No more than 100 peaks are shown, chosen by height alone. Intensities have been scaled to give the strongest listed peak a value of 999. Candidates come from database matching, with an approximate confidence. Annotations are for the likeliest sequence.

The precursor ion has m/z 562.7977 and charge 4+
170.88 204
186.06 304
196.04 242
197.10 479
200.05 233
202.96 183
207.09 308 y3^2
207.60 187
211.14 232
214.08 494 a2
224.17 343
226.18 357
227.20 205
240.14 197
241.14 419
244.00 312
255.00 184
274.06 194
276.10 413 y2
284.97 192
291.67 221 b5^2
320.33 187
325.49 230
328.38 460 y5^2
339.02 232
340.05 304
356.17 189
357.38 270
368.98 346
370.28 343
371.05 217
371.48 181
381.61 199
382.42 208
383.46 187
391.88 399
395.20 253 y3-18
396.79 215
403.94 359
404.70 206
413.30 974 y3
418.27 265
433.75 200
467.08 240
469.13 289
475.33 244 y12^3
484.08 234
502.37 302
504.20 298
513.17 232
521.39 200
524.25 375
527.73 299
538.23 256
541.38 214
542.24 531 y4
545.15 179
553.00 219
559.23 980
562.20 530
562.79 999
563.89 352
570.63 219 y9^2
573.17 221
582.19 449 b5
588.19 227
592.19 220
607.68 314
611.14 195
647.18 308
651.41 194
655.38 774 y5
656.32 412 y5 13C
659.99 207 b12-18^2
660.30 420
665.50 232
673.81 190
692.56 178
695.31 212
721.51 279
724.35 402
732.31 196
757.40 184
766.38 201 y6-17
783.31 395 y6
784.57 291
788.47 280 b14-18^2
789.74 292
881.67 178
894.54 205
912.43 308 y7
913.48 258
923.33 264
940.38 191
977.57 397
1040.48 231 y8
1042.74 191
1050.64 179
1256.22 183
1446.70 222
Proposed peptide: QLDKPDKGLNVQEQLEHTR
Est. probability: 0.99
Runners-up: none in contention
Molecular formula: C95H158N30O33
Calculated monoisotopic mass: 2247.1608 Da
Mass error: +0.4 ppm
Backbone bonds with an ion: 10 of 18
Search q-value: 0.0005
Protein: Chromodomain-helicase-DNA-binding protein 2 (CHD2, O14647)
Taxon: Homo sapiens
Precursor neutral mass: 2247.162 Da

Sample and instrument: Species sampled: Homo sapiens. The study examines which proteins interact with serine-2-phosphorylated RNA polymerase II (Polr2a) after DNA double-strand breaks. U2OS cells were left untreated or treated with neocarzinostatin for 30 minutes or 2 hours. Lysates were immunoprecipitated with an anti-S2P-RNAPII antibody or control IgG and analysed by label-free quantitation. The digestion used trypsin. Instrument used: Orbitrap Fusion Lumos. Fragmentation used: HCD. Fragment masses are of low resolution, good to about 0.5 m/z.